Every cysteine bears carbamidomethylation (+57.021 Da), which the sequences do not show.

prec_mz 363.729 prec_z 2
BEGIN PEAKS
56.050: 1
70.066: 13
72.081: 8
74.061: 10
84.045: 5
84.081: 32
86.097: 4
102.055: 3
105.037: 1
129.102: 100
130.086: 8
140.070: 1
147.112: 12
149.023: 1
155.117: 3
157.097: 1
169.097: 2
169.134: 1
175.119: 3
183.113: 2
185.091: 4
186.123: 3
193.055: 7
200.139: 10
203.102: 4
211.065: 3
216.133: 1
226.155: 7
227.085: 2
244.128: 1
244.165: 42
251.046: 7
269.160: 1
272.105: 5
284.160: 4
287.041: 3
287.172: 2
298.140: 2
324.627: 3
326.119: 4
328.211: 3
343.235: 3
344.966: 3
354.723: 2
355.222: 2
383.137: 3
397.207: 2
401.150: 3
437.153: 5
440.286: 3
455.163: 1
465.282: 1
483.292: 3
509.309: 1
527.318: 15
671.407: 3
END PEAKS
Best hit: AKSPVPK (0.99)
Mods: none; Elemental formula: C33H59N9O9; Matched intensity: 72%; Stretches of unproven order: none
Marked peaks: 129.10 -> y1-H2O; 244.17 -> y2; 84.08 -> imm(K-NH3); 527.32 -> y5; 70.07 -> imm(P); 147.11 -> y1; 200.14 -> b2; 130.09 -> y1-NH3; 72.08 -> imm(V); 226.16 -> y2-H2O; 284.16 -> int(SPV); 328.21 -> y6^2; 440.29 -> y4; 483.29 -> b5; 343.24 -> y3; 183.11 -> b2-NH3; 354.72 -> p-H2O^2; 287.17 -> b3; 465.28 -> b5-H2O; 509.31 -> y5-H2O; 269.16 -> b3-H2O

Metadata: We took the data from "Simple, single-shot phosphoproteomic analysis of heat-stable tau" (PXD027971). The study covers Macaca mulatta and Rattus norvegicus. Sample conditions: material: dorsolateral prefrontal cortex; time: 7 years of age; age group: young; extract: heat-stable fraction, total lysate (unenriched). Protease used: trypsin. Data acquired on Q Exactive.